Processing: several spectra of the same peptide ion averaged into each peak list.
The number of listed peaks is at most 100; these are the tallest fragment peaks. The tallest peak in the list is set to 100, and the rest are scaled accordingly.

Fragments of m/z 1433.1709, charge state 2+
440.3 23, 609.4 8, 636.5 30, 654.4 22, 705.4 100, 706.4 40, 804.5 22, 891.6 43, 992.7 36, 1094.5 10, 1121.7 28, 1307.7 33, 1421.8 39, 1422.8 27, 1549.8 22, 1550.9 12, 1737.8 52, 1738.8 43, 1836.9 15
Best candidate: ENTLTIDNQVSTQDGQETSVATQTER
Probability correct: 90%
Other possibilities: none close
Modified residues: none; Intensity explained: 86%; Stretches of unproven order: E1-Q9, S11-T12, D14-Q16, A21-R26
Labelled peaks:
y6+	705.4
y7+ +V	804.5
y8+ +S	891.6
y9+ +T	992.7
y10+ +E	1121.7
y13+ +DGQ	1421.8
y14+ +Q	1549.8
y16+ +ST	1737.8
y17+ +V	1836.9
b4-H2O+	440.3
b6-H2O+	654.4
y6+ M+1	706.4
y13+ M+1	1422.8
y14+ M+1	1550.9
y16+ M+1	1738.8

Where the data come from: Sample origin: Zea mays. Fragmentation was done with HCD. Expect fragment mass errors of up to 0.5 m/z.